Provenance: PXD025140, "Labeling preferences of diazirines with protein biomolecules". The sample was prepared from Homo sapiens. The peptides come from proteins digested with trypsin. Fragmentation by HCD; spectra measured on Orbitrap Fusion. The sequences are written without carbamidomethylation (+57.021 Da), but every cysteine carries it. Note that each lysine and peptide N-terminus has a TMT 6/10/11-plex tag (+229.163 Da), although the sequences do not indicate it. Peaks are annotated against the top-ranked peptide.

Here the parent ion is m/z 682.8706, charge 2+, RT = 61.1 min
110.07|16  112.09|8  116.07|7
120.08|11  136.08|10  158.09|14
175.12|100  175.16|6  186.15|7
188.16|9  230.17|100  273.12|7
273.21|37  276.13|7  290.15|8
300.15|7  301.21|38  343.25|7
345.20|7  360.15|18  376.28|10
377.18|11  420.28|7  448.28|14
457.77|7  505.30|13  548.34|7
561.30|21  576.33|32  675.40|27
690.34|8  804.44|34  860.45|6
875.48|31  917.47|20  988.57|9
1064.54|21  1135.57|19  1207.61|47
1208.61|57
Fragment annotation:
| m/z | ion |
|---|---|
| 112.09 | imm(R-NH3) |
| 120.08 | imm(F) |
| 158.09 | y1-NH3 |
| 175.12 | y1 |
| 230.17 | tag ion |
| 273.12 | y2-NH3 |
| 273.21 | a1 |
| 276.13 | int. FGA |
| 290.15 | y2 |
| 300.15 | int. AVE |
| 301.21 | b1 |
| 360.15 | y3-NH3 |
| 377.18 | y3 |
| 420.28 | a2 |
| 448.28 | b2 |
| 505.30 | b3 |
| 548.34 | a4 |
| 561.30 | y5 |
| 576.33 | b4 |
| 675.40 | b5 |
| 690.34 | y6 |
| 804.44 | b6 |
| 860.45 | y8 |
| 875.48 | b7 |
| 917.47 | y9 |
| 988.57 | b8 |
| 1064.54 | y10 |
First choice: AFGAVEAISDR
ID confidence: 0.99
Molecular formula: C57[13C]4H98N15[15N]O19; Monoisotopic mass: 1363.7299 Da; Matched intensity: 75%; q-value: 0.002; Protein match: Cathepsin B (CTSB, P07858); Location: 110-120; Precursor neutral mass: 1363.727 Da; Termini: one end was not made by the enzyme; Order not fixed by the main ion series: none